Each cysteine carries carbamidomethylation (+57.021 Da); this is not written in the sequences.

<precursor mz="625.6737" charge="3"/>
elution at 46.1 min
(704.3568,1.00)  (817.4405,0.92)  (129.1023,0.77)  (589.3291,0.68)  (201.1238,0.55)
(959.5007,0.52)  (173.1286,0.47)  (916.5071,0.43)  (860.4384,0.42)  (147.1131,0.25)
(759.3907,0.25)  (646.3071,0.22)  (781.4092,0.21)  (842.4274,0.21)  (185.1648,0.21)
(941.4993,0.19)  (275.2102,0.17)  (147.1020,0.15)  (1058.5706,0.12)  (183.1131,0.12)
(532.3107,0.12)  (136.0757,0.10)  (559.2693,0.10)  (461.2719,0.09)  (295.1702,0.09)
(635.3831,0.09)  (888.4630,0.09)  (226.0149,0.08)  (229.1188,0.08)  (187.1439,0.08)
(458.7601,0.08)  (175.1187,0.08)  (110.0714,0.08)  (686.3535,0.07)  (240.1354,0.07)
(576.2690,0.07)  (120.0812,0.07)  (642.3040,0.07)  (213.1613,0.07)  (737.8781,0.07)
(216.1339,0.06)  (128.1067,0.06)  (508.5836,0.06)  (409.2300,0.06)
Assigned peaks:
m/z 147.1131: y1+ +K
m/z 275.2102: y2+ +K
m/z 461.2719: y4+ +GE
m/z 532.3107: y5+ +A
m/z 589.3291: y6+ +G
m/z 295.1702: y6++
m/z 704.3568: y7+ +D
m/z 817.4405: y8+ +L
m/z 409.2300: y8++
m/z 916.5071: y9+ +V
m/z 458.7601: y9++
m/z 781.4092: y15++
m/z 888.4630: y17++ +TI
m/z 201.1238: b2+ +VT
m/z 759.3907: b7+
m/z 860.4384: b8+ +T
m/z 959.5007: b9+ +V
m/z 1058.5706: b10+ +V
m/z 129.1023: y1-H2O+
m/z 686.3535: y7-H2O+
m/z 183.1131: b2-H2O+
m/z 842.4274: b8-H2O+
m/z 941.4993: b9-H2O+
m/z 173.1286: a2+
m/z 185.1648: int. VL-CO
m/z 213.1613: int. VL
m/z 216.1339: int. SK
m/z 229.1188: int. LD
Suggested sequence: VTISKDDTVVLDGAGEKK, confident, 99%
Formula: C80H139N21O30
Calculated monoisotopic mass: 1873.9997 Da
Error: -0.2 ppm
Explained intensity: 85%
Protein's organism: Solanum lycopersicum
Order not fixed by the main ion series: S4-D7, G15-E16

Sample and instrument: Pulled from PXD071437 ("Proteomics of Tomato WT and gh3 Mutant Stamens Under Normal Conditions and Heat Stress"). Organism of origin: Solanum lycopersicum. Experimental condition: strain: Micro-Tom; material: stamens from 10 mm floral buds. The digesting enzyme was trypsin. Spectrometer: Q Exactive.